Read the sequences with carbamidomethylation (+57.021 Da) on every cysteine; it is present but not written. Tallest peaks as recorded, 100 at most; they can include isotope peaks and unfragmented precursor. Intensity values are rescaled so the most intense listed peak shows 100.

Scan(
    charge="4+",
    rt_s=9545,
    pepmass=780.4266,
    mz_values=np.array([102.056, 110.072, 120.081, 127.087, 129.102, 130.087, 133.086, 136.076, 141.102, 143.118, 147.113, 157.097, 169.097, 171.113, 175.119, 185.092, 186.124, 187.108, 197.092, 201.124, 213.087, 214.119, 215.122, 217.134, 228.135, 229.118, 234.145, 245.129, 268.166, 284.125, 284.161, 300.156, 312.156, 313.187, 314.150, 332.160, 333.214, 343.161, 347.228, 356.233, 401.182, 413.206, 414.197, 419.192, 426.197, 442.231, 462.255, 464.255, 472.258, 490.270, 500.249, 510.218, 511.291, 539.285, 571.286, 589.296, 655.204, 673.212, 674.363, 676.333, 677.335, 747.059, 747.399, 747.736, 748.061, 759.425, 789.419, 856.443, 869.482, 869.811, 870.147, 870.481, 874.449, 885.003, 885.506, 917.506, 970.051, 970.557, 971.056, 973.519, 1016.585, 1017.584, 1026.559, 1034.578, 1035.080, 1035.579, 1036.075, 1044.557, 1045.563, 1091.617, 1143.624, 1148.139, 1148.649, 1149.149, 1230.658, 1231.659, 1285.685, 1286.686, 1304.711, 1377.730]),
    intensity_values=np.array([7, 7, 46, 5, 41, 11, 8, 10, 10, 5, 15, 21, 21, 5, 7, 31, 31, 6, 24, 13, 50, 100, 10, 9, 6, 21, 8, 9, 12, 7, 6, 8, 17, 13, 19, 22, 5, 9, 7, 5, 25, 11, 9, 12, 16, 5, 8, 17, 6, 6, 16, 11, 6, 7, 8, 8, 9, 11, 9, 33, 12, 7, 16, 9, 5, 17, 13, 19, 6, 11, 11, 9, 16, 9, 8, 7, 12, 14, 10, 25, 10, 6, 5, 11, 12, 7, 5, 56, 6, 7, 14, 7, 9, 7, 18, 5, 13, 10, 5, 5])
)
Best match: VNVEAPDVNLEGLGGKLKGPDVKLPDMSVK (99%)
Modified residues: none
Formula: C137H232N36O44S
Explained intensity: 45%
Bonds covered: 16 of 29
Neutral mass: 3117.677 Da
Stretches of unproven order: V1-N2, P6-V8, N9-L10, G12-L13, G14-K18, G19-D21, P25-D26, S28-V29
Peak labels: y1 = 147.113, y3 = 333.214, y4 = 464.255, y6 = 676.333, y7 = 789.419, y8 = 917.506, y9 = 1016.585, y12 = 1285.685, y17(2+) = 885.003, y19(2+) = 970.051, y20(2+) = 1034.578, y22(2+) = 1148.139, y25(3+) = 869.482, b2 = 214.119, b3 = 313.187, b4 = 442.231, y1-H2O = 129.102, y1-NH3 = 130.087, b2-NH3 = 197.092, a2 = 186.124, GLG internal = 228.135, APD internal = 284.125, VEA internal = 300.156, PDV internal = 312.156, NVE internal = 343.161, NVEA internal = 414.197, PDVN internal = 426.197, PDVNL internal = 539.285, Imm-E = 102.056, b2 M+1 = 215.122, y6 M+1 = 677.335, y25(3+) M+1 = 869.811, y25(3+) M+2 = 870.147, y25(3+) M+3 = 870.481, y17(2+) M+1 = 885.506, y19(2+) M+1 = 970.557, y19(2+) M+2 = 971.056, y9 M+1 = 1017.584, y20(2+) M+1 = 1035.080, y20(2+) M+2 = 1035.579, y20(2+) M+3 = 1036.075, y22(2+) M+1 = 1148.649, y22(2+) M+2 = 1149.149, y12 M+1 = 1286.686

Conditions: The biological material was derived from Homo sapiens. Sample conditions: material: peripheral blood mononuclear cells; treatment: untreated control; extract: nuclear proteins; method: Q Exactive LC-MS/MS. The digest was prepared with trypsin. Fragmentation used: HCD.